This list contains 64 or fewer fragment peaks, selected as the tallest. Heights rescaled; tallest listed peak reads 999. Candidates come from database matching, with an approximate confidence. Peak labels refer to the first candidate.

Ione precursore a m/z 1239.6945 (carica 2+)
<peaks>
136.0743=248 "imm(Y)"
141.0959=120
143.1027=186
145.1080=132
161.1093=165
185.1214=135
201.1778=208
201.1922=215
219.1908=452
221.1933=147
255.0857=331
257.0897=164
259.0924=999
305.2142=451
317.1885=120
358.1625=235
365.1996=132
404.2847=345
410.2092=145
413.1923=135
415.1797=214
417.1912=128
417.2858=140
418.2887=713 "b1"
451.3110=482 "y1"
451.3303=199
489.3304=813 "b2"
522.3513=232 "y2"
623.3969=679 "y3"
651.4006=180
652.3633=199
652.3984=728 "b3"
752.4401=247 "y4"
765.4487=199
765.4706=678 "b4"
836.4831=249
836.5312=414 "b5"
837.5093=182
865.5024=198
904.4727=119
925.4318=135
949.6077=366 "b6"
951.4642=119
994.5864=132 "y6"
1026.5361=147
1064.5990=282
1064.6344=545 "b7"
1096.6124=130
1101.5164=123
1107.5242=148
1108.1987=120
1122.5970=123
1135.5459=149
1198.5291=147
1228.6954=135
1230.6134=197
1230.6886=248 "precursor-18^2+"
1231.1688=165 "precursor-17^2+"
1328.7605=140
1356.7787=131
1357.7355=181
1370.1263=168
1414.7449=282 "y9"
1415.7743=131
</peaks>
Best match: [iTRAQ8plex]-LAYIALDYEQELETAK[iTRAQ8plex]
Chance of being right: 0.99
Mods: an iTRAQ 8-plex tag on the N-terminus and an iTRAQ 8-plex tag on K16
Elemental formula: C99[13C]14H180N24[15N]2O35
Calculated mass: 2477.3515 Da
Precursor error: +9.3 ppm
Share of listed intensity explained: 42%
Bond coverage: 12 of 15
Neutral mass: 2477.374 Da
Stretches of unproven order: Y8-Q10, E11-L12

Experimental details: Sample: Arachis hypogaea. Sample details: run type: fraction series; material: shell; extract: high-pH reversed-phase peptide fraction; itraq channels: mixed treatment conditions. Proteolytic enzyme: trypsin. Instrument: TripleTOF 5600.